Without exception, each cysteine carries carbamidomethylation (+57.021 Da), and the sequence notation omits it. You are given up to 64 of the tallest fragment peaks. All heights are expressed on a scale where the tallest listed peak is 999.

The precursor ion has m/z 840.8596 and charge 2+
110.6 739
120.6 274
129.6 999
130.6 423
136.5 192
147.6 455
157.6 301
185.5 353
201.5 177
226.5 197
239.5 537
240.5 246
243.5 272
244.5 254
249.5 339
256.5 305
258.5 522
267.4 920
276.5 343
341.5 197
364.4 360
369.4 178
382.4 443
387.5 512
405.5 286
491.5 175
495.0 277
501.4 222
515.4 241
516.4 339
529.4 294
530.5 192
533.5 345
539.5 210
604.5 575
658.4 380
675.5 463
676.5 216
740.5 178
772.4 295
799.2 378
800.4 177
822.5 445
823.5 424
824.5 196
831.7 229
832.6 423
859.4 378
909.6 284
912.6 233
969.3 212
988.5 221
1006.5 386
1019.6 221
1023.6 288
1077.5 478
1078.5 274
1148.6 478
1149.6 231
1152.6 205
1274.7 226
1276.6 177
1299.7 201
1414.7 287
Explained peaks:
405.5 y3
533.5 y4
604.5 y5
675.5 y6
822.5 y7
909.6 y8
1023.6 y9
1152.6 y10
1299.7 y11
1414.7 y12
267.4 b2
382.4 b3
529.4 b4
658.4 b5
772.4 b6
859.4 b7
1006.5 b8
1077.5 b9
539.5 b9++
1148.6 b10
1276.6 b11
515.4 y4-H2O
988.5 b8-H2O
501.4 a4
676.5 y6 13C
1078.5 b9 13C
1149.6 b10 13C
Call: HEDFENSFAAQEEK
Confidence: 99%
Elemental formula: C72H101N19O28; Calculated monoisotopic mass: 1679.7063 Da; Intensity explained: 43%; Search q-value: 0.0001; Species: Exaiptasia diaphana; Observed mass: 1679.705 Da; Residues whose order the peaks leave open: H1-E2, E12-K14

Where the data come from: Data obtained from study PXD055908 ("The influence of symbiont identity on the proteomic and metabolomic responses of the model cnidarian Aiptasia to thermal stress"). The sample is from Exaiptasia diaphana. Sample details: material: host tissue fraction (symbionts removed). Proteolysis was carried out with trypsin. How were the spectra acquired? On Orbitrap Fusion Lumos, using HCD. Fragments were measured at unit resolution, so match them within 0.5 m/z.